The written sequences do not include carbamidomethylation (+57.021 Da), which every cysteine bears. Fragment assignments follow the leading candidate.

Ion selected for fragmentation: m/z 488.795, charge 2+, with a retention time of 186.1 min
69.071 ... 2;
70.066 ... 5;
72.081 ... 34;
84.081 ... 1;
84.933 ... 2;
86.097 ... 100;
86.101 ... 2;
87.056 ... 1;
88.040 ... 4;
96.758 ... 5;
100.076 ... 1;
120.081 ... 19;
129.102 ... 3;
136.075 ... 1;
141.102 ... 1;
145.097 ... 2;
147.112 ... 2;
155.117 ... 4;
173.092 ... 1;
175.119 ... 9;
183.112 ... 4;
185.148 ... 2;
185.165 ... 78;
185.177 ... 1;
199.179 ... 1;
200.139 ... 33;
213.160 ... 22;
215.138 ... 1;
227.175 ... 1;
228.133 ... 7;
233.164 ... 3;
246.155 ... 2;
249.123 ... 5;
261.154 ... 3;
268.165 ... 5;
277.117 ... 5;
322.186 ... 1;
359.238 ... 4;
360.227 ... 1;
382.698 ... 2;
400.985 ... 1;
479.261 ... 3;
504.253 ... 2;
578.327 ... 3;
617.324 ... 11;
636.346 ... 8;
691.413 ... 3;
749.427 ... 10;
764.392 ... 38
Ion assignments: {"147.112": "y1", "261.154": "y2", "479.261": "y4", "578.327": "y5", "691.413": "y6", "173.092": "b2", "129.102": "y1-H2O", "268.165": "b3-H2O", "145.097": "a2", "360.227": "LVF internal", "72.081": "immonium V", "84.081": "immonium K-NH3", "86.097": "immonium L/I", "87.056": "immonium N", "120.081": "immonium F"}
Proposed peptides:
1) ATLLVFANK, firm
Mods: none; Intensity explained: 40%; Bonds covered: 6 of 8; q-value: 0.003; Order taken from the database: A1-T2, F6-A7

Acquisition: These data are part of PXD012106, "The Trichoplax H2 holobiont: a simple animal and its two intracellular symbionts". The analysed material came from Trichoplax sp. H2. Sample details: material: whole animals. The protease used was trypsin. Acquisition: HCD on Q Exactive.